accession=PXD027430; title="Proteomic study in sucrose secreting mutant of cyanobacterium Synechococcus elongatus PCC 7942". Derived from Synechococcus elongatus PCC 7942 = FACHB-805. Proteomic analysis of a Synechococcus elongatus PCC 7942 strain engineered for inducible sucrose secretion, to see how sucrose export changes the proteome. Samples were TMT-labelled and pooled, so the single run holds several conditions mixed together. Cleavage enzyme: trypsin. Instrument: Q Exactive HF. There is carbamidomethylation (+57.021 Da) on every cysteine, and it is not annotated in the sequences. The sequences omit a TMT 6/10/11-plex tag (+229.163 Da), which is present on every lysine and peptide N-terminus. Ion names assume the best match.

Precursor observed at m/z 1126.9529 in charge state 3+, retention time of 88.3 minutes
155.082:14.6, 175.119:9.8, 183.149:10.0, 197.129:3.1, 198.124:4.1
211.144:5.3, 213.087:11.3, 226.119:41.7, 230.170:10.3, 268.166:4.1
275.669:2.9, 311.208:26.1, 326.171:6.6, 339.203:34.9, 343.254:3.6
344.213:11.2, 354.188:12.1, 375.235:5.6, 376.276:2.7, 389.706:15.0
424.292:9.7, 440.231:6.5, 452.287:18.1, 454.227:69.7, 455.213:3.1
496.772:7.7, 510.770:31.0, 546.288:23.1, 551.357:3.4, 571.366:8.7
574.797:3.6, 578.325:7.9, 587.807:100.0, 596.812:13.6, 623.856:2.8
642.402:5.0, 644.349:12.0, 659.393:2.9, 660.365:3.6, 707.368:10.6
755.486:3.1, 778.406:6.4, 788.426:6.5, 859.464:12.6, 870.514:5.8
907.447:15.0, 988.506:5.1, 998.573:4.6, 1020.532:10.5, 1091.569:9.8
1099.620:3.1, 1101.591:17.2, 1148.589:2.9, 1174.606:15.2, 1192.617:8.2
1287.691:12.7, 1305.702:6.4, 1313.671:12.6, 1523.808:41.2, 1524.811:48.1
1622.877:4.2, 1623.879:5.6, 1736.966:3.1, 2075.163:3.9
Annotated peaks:
- y1 +R, 175.119
- y3 +TV, 375.235
- y6 +GVE, 660.365
- y8 +GA, 788.426
- y9 +A, 859.464
- y10 +E, 988.506
- y11 +I, 1101.591
- y13 +PD, 1313.671
- y15 +PL, 1523.808
- y16 +V, 1622.877
- b1 +N, 344.213
- b3 +PH, 578.325
- b4 +E, 707.368
- b4 2+, 354.188
- b5 +A, 778.406
- b5 2+, 389.706
- b6 +E, 907.447
- b6 2+, 454.227
- b7 +I, 1020.532
- b7 2+, 510.770
- b8 +A, 1091.569
- b8 2+, 546.288
- b9 +T, 1192.617
- b9 2+, 596.812
- b10 +I, 1305.702
- b9-H2O, 1174.606
- b9-H2O 2+, 587.807
- b10-H2O, 1287.691
- b10-H2O 2+, 644.349
- internal-PG, 155.082
- internal-IP-CO, 183.149
- internal-VP, 197.129
- internal-IP, 211.144
- internal-PD, 213.087
- internal-PGA, 226.119
- internal-IPG, 268.166
- internal-LPD, 326.171
- internal-IPGA, 339.203
- internal-PGAIL, 452.287
- internal-PDIE, 455.213
- internal-PGAILV, 551.357
- intact tag, 230.170
- y15 13C, 1524.811
- y16 13C, 1623.879
Best hit: NPHEAEIATIPGAILVPLPDIEAGAGVETVR [0.99]
Modifications: only the fixed ones | Calculated monoisotopic mass: 3377.8398 Da | Bonds covered: 19 of 30 | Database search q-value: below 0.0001 | Measured neutral mass: 3377.837 Da | Order not shown by the fragments: P2-H3, P11-L15, P17-L18, P19-D20, G24-A25, G26-E28, T29-V30